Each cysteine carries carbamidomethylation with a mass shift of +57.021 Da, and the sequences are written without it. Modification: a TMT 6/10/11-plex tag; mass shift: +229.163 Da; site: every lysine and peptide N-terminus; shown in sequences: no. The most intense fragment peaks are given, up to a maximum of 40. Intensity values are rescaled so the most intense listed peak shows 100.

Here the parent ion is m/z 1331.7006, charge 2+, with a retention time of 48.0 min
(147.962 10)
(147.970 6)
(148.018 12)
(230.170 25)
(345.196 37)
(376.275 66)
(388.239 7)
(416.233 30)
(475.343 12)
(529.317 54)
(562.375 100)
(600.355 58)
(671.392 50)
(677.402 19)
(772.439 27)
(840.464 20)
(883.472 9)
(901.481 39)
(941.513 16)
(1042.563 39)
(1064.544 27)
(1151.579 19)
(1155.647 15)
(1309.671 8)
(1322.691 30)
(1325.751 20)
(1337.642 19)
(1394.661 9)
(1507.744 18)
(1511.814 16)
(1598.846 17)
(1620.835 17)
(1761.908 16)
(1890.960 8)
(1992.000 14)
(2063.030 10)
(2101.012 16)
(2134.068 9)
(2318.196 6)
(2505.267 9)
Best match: DALAATEYSGEGLITTYDSVK (near certain, 99%)
Modified residues: only the fixed ones
Molecular formula: C112[13C]8H190N24[15N]2O41
Mass error: +2.8 ppm
Share of listed intensity explained: 95%
Cleavages seen: 19 of 20
Stretches of unproven order: G10-E11
Assigned peaks:
- y1, 376.275
- y2, 475.343
- y3, 562.375
- y4, 677.402
- y5, 840.464
- y6, 941.513
- y7, 1042.563
- y8, 1155.647
- y10, 1325.751
- y12, 1511.814
- y13, 1598.846
- y14, 1761.908
- y15, 1890.960
- y16, 1992.000
- y17, 2063.030
- y18, 2134.068
- y20, 2318.196
- b1, 345.196
- b2, 416.233
- b3, 529.317
- b4, 600.355
- b5, 671.392
- b6, 772.439
- b7, 901.481
- b8, 1064.544
- b9, 1151.579
- b11, 1337.642
- b12, 1394.661
- b13, 1507.744
- b14, 1620.835
- b18, 2101.012
- b7-H2O, 883.472
- a2, 388.239
- parent-H2O 2+, 1322.691
- cleaved tag, 230.170

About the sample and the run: Source species: Oceanidesulfovibrio marinus. The sample: run type: fraction series; strain: CS1; material: cells. The peptides come from proteins digested with trypsin. The fragmentation method was HCD, and the measurements were made on Q Exactive Plus.